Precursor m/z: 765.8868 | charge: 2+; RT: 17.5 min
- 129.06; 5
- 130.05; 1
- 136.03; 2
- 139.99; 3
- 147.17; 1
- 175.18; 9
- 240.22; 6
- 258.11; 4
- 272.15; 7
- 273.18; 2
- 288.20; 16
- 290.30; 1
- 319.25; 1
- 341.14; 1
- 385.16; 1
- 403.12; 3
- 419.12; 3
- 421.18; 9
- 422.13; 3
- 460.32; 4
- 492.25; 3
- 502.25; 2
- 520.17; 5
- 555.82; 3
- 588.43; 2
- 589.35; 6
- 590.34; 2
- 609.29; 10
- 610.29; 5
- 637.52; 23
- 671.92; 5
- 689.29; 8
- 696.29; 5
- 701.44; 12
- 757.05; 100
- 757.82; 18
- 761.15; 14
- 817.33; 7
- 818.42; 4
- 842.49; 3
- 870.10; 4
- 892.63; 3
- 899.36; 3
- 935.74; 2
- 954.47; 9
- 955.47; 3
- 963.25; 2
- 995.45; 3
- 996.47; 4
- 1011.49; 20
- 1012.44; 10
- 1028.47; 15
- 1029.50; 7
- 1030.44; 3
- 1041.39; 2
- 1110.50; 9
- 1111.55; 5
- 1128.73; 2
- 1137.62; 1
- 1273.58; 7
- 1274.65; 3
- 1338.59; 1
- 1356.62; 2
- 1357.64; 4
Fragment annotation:
y(1) 175.18
y(4) 460.32
y(6) 689.29
y(7) 817.33
y(8) 954.47
y(9) 1011.49
y(10) 1110.50
y(11) 1273.58
y(11)²⁺ 637.52
y(12)²⁺ 701.44
b(2) 258.11
b(3) 421.18
b(4) 520.17
b(7) 842.49
b(12) 1356.62
y(2)-H2O 272.15
y(3)-H2O 385.16
b(2)-H2O 240.22
b(4)-H2O 502.25
b(6)-H2O 696.29
b(12)-H2O 1338.59
a(4) 492.25
prec-H2O²⁺ 757.05
Y immonium 136.03
b(3) iso1 422.13
y(7) iso1 818.42
y(8) iso1 955.47
y(9) iso1 1012.44
y(11) iso1 1274.65
Candidates, best first: {"EKYVGHQTQGLDR": 0.99}
Modified residues: none
Molecular formula: C65H103N21O22
Error: +0.3 ppm
Intensity explained: 63%
Order not fixed by the main ion series: T8-Q9, G10-D12

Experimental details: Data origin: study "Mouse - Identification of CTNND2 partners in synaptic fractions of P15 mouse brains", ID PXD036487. The sample is from Mus musculus. Conditions of this sample: strain: Swiss; material: brain synaptic membrane fraction; time: postnatal day 15. The proteins had been digested by trypsin. Instrument = Orbitrap Fusion; fragmentation = HCD. Fragment m/z values are accurate only to about 0.5.